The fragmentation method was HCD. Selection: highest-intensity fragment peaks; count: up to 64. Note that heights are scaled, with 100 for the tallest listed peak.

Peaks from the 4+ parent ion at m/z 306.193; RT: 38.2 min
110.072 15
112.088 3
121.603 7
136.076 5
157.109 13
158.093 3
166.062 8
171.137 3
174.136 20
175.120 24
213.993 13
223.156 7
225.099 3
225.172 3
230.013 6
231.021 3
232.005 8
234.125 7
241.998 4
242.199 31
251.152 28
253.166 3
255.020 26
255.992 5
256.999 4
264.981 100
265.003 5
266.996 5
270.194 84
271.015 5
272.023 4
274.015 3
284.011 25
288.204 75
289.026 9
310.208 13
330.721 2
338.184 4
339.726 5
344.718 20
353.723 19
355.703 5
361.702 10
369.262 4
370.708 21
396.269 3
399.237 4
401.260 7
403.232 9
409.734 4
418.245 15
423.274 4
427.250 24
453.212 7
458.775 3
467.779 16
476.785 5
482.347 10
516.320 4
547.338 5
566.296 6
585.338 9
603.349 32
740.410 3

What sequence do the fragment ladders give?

Precursor (4+) at m/z 306.193: neutral mass 1220.743 Da.

y-ion ladder, read starting at the C-terminus, from H2O plus a proton (19.018):
y1 175.120: +156.102 = R
y2 288.204: +113.084 = L/I
y3 403.232: +115.028 = D
y4 516.320: +113.088 = L/I
y5 603.349: +87.029 = S
y6 740.410: +137.061 = H
What remains between the final y ion and the whole peptide (MH+)? 481.34 = an open gap

b series, reading in from the N-terminus, initial value a proton (1.007):
b2 270.194: +269.187 = a gap, perhaps L/I + R
b3 369.262: +99.068 = V
b4 482.347: +113.085 = L/I

Sequence with mass gaps: [269.187]VLHSLDLR. I and L are not distinguished.

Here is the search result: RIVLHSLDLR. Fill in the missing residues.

RI weighs 269.185, for the gap of 269.187.
The peptide's calculated mass is 1220.735 Da.

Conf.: 99%
Ion assignments: [(270.194, "b2"), (288.204, "y2"), (603.349, "y5"), (242.199, "a2"), (251.152, "int LH"), (427.250, "y7 2+"), (175.120, "y1"), (370.708, "y6 2+"), (344.718, "b6-H2O 2+"), (353.723, "b6 2+"), (467.779, "b8 2+"), (418.245, "y7-H2O 2+"), (110.072, "imm(H)"), (310.208, "b5 2+"), (157.109, "y1-H2O"), (361.702, "y6-H2O 2+"), (482.347, "b4"), (403.232, "y3"), (585.338, "y5-H2O"), (453.212, "int HSLD"), (401.260, "b7-H2O 2+"), (223.156, "int LH-CO"), (476.785, "y8 2+"), (369.262, "b3"), (338.184, "int LHS"), (516.320, "y4"), (225.099, "int HS"), (112.088, "imm(R-NH3)"), (158.093, "y1-NH3"), (253.166, "b2-NH3"), (740.410, "y6"), (458.775, "b8-H2O 2+")]